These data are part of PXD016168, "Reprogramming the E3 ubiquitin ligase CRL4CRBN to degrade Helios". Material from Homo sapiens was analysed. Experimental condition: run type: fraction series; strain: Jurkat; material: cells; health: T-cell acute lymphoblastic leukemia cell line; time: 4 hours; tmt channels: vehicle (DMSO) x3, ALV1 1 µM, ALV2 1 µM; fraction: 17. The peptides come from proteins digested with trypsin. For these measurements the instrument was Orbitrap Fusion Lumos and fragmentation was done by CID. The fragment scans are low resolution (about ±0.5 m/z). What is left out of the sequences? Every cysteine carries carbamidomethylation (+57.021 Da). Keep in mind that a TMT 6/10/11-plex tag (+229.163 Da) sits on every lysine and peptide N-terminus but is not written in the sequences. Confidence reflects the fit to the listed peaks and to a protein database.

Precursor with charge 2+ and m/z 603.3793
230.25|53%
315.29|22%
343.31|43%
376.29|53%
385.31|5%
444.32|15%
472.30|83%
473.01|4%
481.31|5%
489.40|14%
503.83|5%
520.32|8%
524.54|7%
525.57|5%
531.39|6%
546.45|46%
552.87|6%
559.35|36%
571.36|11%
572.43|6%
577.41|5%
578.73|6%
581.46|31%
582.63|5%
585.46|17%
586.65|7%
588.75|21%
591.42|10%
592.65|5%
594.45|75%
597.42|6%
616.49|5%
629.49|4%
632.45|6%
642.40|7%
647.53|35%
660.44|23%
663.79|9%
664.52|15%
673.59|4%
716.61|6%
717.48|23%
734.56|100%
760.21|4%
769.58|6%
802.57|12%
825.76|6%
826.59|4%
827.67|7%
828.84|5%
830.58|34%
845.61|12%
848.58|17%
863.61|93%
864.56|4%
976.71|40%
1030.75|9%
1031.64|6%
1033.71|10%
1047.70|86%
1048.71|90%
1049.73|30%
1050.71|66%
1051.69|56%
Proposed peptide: LESTGLK, 99%
Modified residues: only the fixed ones
Theoretical neutral mass: 1204.7433 Da
Precursor mass error: +0.6 ppm
Share of listed intensity explained: 52%
Cleavages seen: 6 of 6
Protein: Intron Large complex component GCFC2 (GCFC2, P16383)
Protein's organism: Homo sapiens
Observed mass: 1204.744 Da
Order not shown by the fragments: none
Peak assignments: 315.29 = a1, 343.31 = b1, 376.29 = y1, 444.32 = a2, 472.30 = b2, 489.40 = y2, 531.39 = a3, 546.45 = y3, 559.35 = b3, 594.45 = precursor-H2O++, 629.49 = y4-H2O, 632.45 = a4, 642.40 = b4-H2O, 647.53 = y4, 660.44 = b4, 716.61 = y5-H2O, 717.48 = b5, 734.56 = y5, 802.57 = a6, 830.58 = b6, 845.61 = y6-H2O, 863.61 = y6, 864.56 = y6 13C